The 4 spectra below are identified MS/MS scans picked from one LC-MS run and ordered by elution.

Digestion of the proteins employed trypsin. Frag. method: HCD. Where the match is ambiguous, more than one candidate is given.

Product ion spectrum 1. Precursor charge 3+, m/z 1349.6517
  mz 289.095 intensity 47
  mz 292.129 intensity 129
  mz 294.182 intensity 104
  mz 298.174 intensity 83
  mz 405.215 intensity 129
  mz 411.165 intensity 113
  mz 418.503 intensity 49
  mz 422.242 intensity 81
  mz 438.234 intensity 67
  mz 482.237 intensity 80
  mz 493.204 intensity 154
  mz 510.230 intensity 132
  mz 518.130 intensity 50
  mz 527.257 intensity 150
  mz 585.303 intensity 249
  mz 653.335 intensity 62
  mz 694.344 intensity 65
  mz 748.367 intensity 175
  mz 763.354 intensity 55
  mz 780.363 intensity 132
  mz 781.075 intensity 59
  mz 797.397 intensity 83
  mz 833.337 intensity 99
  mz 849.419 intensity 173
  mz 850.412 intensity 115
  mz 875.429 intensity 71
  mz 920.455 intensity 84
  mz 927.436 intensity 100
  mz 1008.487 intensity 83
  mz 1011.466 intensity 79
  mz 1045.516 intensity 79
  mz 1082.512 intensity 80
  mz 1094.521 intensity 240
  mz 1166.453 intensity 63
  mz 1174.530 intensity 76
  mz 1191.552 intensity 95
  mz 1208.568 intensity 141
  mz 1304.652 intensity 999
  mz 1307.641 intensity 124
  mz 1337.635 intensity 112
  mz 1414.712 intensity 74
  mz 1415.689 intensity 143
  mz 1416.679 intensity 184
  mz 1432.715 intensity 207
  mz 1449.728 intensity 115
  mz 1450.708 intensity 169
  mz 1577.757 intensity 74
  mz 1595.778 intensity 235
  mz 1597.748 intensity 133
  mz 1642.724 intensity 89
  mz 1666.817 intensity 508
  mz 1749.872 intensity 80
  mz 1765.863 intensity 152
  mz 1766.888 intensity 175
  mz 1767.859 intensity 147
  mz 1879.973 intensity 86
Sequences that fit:
1. GAANNVGGGVFTYGAIDTTNC[Carbamidomethyl]GALVAYQPLSSATYYQFK	high
Error: +4.4 ppm
Intensity explained: 64%
Explained peaks:
  mz 289.095 intensity 47 (internal-C[Carbamidomethyl]GA)
  mz 292.129 intensity 129 (internal-YQ)
  mz 294.182 intensity 104 (y2)
  mz 298.174 intensity 83 (unknown)
  mz 405.215 intensity 129 (y3-NH3)
  mz 411.165 intensity 113 (b5-NH3)
  mz 418.503 intensity 49 (unknown)
  mz 422.242 intensity 81 (y3)
  mz 438.234 intensity 67 (unknown)
  mz 482.237 intensity 80 (unknown)
  mz 493.204 intensity 154 (unknown)
  mz 510.230 intensity 132 (b6-NH3)
  mz 518.130 intensity 50 (unknown)
  mz 527.257 intensity 150 (b6)
  mz 585.303 intensity 249 (y4)
  mz 653.335 intensity 62 (unknown)
  mz 694.344 intensity 65 (unknown)
  mz 748.367 intensity 175 (y5)
  mz 763.354 intensity 55 (unknown)
  mz 780.363 intensity 132 (b10-NH3)
  mz 781.075 intensity 59 (unknown)
  mz 797.397 intensity 83 (b10)
  mz 833.337 intensity 99 (unknown)
  mz 849.419 intensity 173 (y6)
  mz 850.412 intensity 115 (unknown)
  mz 875.429 intensity 71 (unknown)
  mz 920.455 intensity 84 (y7)
  mz 927.436 intensity 100 (b11-NH3)
  mz 1008.487 intensity 83 (unknown)
  mz 1011.466 intensity 79 (unknown)
  mz 1045.516 intensity 79 (b12)
  mz 1082.512 intensity 80 (unknown)
  mz 1094.521 intensity 240 (y9)
  mz 1166.453 intensity 63 (unknown)
  mz 1174.530 intensity 76 (unknown)
  mz 1191.552 intensity 95 (unknown)
  mz 1208.568 intensity 141 (b13)
  mz 1304.652 intensity 999 (y11)
  mz 1307.641 intensity 124 (unknown)
  mz 1337.635 intensity 112 (unknown)
  mz 1414.712 intensity 74 (y12-H2O)
  mz 1415.689 intensity 143 (y12-NH3)
  mz 1416.679 intensity 184 (unknown)
  mz 1432.715 intensity 207 (y12)
  mz 1449.728 intensity 115 (b16)
  mz 1450.708 intensity 169 (unknown)
  mz 1577.757 intensity 74 (y13-H2O)
  mz 1595.778 intensity 235 (y13)
  mz 1597.748 intensity 133 (unknown)
  mz 1642.724 intensity 89 (unknown)
  mz 1666.817 intensity 508 (y14)
  mz 1749.872 intensity 80 (unknown)
  mz 1765.863 intensity 152 (y15)
  mz 1766.888 intensity 175 (unknown)
  mz 1767.859 intensity 147 (unknown)
  mz 1879.973 intensity 86 (unknown)

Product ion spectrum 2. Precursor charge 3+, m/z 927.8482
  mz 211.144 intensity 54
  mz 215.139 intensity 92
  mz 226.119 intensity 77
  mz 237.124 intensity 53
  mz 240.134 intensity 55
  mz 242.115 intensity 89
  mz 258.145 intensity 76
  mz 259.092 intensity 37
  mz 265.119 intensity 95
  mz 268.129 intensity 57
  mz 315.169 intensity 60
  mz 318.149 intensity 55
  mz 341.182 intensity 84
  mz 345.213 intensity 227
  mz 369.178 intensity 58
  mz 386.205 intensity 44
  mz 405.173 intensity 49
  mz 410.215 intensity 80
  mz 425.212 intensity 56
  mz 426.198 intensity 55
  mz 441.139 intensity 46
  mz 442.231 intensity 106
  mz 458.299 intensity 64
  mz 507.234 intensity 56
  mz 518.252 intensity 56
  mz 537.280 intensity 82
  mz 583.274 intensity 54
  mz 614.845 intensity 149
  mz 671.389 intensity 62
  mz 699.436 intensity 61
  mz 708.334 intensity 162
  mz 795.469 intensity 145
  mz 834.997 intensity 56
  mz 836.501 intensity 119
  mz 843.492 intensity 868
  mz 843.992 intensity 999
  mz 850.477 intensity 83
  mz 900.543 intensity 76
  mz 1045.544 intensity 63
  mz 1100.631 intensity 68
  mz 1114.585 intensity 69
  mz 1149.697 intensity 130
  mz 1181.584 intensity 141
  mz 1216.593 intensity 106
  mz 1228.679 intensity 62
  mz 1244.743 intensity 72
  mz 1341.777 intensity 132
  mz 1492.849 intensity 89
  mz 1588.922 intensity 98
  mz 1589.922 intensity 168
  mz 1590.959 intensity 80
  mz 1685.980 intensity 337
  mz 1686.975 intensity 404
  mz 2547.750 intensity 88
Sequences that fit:
1. GVTTTTSATYLPPGWVSLLHLQLPTK	high
Error: +4.1 ppm
Intensity explained: 57%
Explained peaks:
  mz 211.144 intensity 54 (unknown)
  mz 215.139 intensity 92 (unknown)
  mz 226.119 intensity 77 (unknown)
  mz 237.124 intensity 53 (unknown)
  mz 240.134 intensity 55 (b3-H2O)
  mz 242.115 intensity 89 (unknown)
  mz 258.145 intensity 76 (b3)
  mz 259.092 intensity 37 (unknown)
  mz 265.119 intensity 95 (unknown)
  mz 268.129 intensity 57 (unknown)
  mz 315.169 intensity 60 (unknown)
  mz 318.149 intensity 55 (unknown)
  mz 341.182 intensity 84 (b4-H2O)
  mz 345.213 intensity 227 (y3)
  mz 369.178 intensity 58 (unknown)
  mz 386.205 intensity 44 (unknown)
  mz 405.173 intensity 49 (unknown)
  mz 410.215 intensity 80 (unknown)
  mz 425.212 intensity 56 (unknown)
  mz 426.198 intensity 55 (unknown)
  mz 441.139 intensity 46 (unknown)
  mz 442.231 intensity 106 (b5-H2O)
  mz 458.299 intensity 64 (y4)
  mz 507.234 intensity 56 (unknown)
  mz 518.252 intensity 56 (unknown)
  mz 537.280 intensity 82 (internal-PPGWV)
  mz 583.274 intensity 54 (unknown)
  mz 614.845 intensity 149 (unknown)
  mz 671.389 intensity 62 (unknown)
  mz 699.436 intensity 61 (y6)
  mz 708.334 intensity 162 (unknown)
  mz 795.469 intensity 145 (unknown)
  mz 834.997 intensity 56 (unknown)
  mz 836.501 intensity 119 (y7)
  mz 843.492 intensity 868 (y15²⁺)
  mz 843.992 intensity 999 (y15²⁺ 13C)
  mz 850.477 intensity 83 (unknown)
  mz 900.543 intensity 76 (unknown)
  mz 1045.544 intensity 63 (unknown)
  mz 1100.631 intensity 68 (unknown)
  mz 1114.585 intensity 69 (unknown)
  mz 1149.697 intensity 130 (y10)
  mz 1181.584 intensity 141 (unknown)
  mz 1216.593 intensity 106 (unknown)
  mz 1228.679 intensity 62 (unknown)
  mz 1244.743 intensity 72 (unknown)
  mz 1341.777 intensity 132 (unknown)
  mz 1492.849 intensity 89 (unknown)
  mz 1588.922 intensity 98 (y14)
  mz 1589.922 intensity 168 (y14 13C)
  mz 1590.959 intensity 80 (unknown)
  mz 1685.980 intensity 337 (y15)
  mz 1686.975 intensity 404 (y15 13C)
  mz 2547.750 intensity 88 (unknown)

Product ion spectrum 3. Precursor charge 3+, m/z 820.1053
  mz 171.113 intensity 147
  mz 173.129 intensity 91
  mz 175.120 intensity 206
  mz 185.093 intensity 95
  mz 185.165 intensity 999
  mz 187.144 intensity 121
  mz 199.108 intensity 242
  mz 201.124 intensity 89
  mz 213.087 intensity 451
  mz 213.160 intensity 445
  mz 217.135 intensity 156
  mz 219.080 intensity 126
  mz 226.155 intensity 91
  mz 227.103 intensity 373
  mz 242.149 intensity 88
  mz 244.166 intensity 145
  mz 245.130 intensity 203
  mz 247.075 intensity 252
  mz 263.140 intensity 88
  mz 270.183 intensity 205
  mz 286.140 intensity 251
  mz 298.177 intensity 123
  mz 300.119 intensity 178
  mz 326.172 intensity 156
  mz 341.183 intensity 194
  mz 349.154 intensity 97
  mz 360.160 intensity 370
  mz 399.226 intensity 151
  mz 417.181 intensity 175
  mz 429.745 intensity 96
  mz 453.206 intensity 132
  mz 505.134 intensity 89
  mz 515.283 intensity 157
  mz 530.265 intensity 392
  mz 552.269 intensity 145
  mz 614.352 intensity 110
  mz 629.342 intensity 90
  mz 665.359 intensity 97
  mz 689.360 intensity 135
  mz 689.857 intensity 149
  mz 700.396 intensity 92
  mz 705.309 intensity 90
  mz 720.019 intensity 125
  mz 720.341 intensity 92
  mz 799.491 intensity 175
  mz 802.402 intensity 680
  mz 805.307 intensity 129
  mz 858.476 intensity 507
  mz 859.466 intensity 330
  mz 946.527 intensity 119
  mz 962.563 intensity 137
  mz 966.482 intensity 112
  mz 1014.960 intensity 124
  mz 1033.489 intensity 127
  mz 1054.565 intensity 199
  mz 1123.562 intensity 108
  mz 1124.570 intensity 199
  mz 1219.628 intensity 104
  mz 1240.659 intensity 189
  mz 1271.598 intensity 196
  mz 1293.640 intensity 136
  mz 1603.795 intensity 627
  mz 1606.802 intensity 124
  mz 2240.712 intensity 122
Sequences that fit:
1. VIGIDMLIPEHYDYPEISLLK	high
Error: +3.1 ppm
Intensity explained: 39%
Explained peaks:
  mz 171.113 intensity 147 (unknown)
  mz 173.129 intensity 91 (unknown)
  mz 175.120 intensity 206 (unknown)
  mz 185.093 intensity 95 (unknown)
  mz 185.165 intensity 999 (a2)
  mz 187.144 intensity 121 (y3²⁺)
  mz 199.108 intensity 242 (unknown)
  mz 201.124 intensity 89 (unknown)
  mz 213.087 intensity 451 (unknown)
  mz 213.160 intensity 445 (b2)
  mz 217.135 intensity 156 (unknown)
  mz 219.080 intensity 126 (unknown)
  mz 226.155 intensity 91 (unknown)
  mz 227.103 intensity 373 (unknown)
  mz 242.149 intensity 88 (unknown)
  mz 244.166 intensity 145 (unknown)
  mz 245.130 intensity 203 (unknown)
  mz 247.075 intensity 252 (unknown)
  mz 263.140 intensity 88 (unknown)
  mz 270.183 intensity 205 (b3)
  mz 286.140 intensity 251 (internal-GID)
  mz 298.177 intensity 123 (unknown)
  mz 300.119 intensity 178 (unknown)
  mz 326.172 intensity 156 (unknown)
  mz 341.183 intensity 194 (unknown)
  mz 349.154 intensity 97 (unknown)
  mz 360.160 intensity 370 (internal-IDM)
  mz 399.226 intensity 151 (internal-IGID)
  mz 417.181 intensity 175 (internal-GIDM)
  mz 429.745 intensity 96 (unknown)
  mz 453.206 intensity 132 (unknown)
  mz 505.134 intensity 89 (unknown)
  mz 515.283 intensity 157 (unknown)
  mz 530.265 intensity 392 (unknown)
  mz 552.269 intensity 145 (unknown)
  mz 614.352 intensity 110 (unknown)
  mz 629.342 intensity 90 (b6)
  mz 665.359 intensity 97 (unknown)
  mz 689.360 intensity 135 (y11²⁺)
  mz 689.857 intensity 149 (y11²⁺ 13C)
  mz 700.396 intensity 92 (unknown)
  mz 705.309 intensity 90 (unknown)
  mz 720.019 intensity 125 (unknown)
  mz 720.341 intensity 92 (unknown)
  mz 799.491 intensity 175 (y7)
  mz 802.402 intensity 680 (y13²⁺)
  mz 805.307 intensity 129 (unknown)
  mz 858.476 intensity 507 (unknown)
  mz 859.466 intensity 330 (unknown)
  mz 946.527 intensity 119 (unknown)
  mz 962.563 intensity 137 (y8)
  mz 966.482 intensity 112 (unknown)
  mz 1014.960 intensity 124 (unknown)
  mz 1033.489 intensity 127 (unknown)
  mz 1054.565 intensity 199 (unknown)
  mz 1123.562 intensity 108 (y19²⁺)
  mz 1124.570 intensity 199 (unknown)
  mz 1219.628 intensity 104 (unknown)
  mz 1240.659 intensity 189 (y10)
  mz 1271.598 intensity 196 (unknown)
  mz 1293.640 intensity 136 (unknown)
  mz 1603.795 intensity 627 (y13)
  mz 1606.802 intensity 124 (unknown)
  mz 2240.712 intensity 122 (unknown)

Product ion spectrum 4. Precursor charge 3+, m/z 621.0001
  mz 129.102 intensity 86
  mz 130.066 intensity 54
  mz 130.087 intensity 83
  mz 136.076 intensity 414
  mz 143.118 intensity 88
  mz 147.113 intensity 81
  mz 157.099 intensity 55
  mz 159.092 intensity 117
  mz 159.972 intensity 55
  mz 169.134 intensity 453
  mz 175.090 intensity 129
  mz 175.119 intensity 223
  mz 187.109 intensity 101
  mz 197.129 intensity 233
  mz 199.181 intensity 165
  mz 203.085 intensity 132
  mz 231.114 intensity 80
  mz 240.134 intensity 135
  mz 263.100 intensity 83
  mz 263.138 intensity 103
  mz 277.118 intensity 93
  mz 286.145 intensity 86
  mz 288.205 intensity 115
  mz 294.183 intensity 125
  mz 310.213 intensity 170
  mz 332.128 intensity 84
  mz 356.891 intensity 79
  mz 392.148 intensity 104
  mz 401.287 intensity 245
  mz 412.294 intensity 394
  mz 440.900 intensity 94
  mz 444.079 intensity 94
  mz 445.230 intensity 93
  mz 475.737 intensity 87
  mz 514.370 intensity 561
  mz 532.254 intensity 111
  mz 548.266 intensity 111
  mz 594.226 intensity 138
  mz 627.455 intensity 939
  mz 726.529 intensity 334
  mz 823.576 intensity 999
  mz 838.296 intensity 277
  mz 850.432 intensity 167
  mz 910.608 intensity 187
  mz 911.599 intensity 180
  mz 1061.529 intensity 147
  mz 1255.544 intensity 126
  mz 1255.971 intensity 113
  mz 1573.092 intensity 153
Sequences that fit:
1. MAEFDEDLSPVLLIIR	very high
Error: +4.4 ppm
Intensity explained: 63%
Explained peaks:
  mz 129.102 intensity 86 (unknown)
  mz 130.066 intensity 54 (unknown)
  mz 130.087 intensity 83 (unknown)
  mz 136.076 intensity 414 (unknown)
  mz 143.118 intensity 88 (unknown)
  mz 147.113 intensity 81 (unknown)
  mz 157.099 intensity 55 (unknown)
  mz 159.092 intensity 117 (unknown)
  mz 159.972 intensity 55 (unknown)
  mz 169.134 intensity 453 (internal-PV-CO)
  mz 175.090 intensity 129 (a2)
  mz 175.119 intensity 223 (y1)
  mz 187.109 intensity 101 (unknown)
  mz 197.129 intensity 233 (internal-PV)
  mz 199.181 intensity 165 (unknown)
  mz 203.085 intensity 132 (b2)
  mz 231.114 intensity 80 (unknown)
  mz 240.134 intensity 135 (unknown)
  mz 263.100 intensity 83 (unknown)
  mz 263.138 intensity 103 (unknown)
  mz 277.118 intensity 93 (internal-EF)
  mz 286.145 intensity 86 (unknown)
  mz 288.205 intensity 115 (y2)
  mz 294.183 intensity 125 (unknown)
  mz 310.213 intensity 170 (internal-PVL)
  mz 332.128 intensity 84 (b3)
  mz 356.891 intensity 79 (unknown)
  mz 392.148 intensity 104 (internal-EFD)
  mz 401.287 intensity 245 (y3)
  mz 412.294 intensity 394 (y7²⁺)
  mz 440.900 intensity 94 (unknown)
  mz 444.079 intensity 94 (unknown)
  mz 445.230 intensity 93 (unknown)
  mz 475.737 intensity 87 (unknown)
  mz 514.370 intensity 561 (y4)
  mz 532.254 intensity 111 (unknown)
  mz 548.266 intensity 111 (unknown)
  mz 594.226 intensity 138 (b5)
  mz 627.455 intensity 939 (y5)
  mz 726.529 intensity 334 (y6)
  mz 823.576 intensity 999 (y7)
  mz 838.296 intensity 277 (b7)
  mz 850.432 intensity 167 (unknown)
  mz 910.608 intensity 187 (y8)
  mz 911.599 intensity 180 (unknown)
  mz 1061.529 intensity 147 (unknown)
  mz 1255.544 intensity 126 (unknown)
  mz 1255.971 intensity 113 (unknown)
  mz 1573.092 intensity 153 (unknown)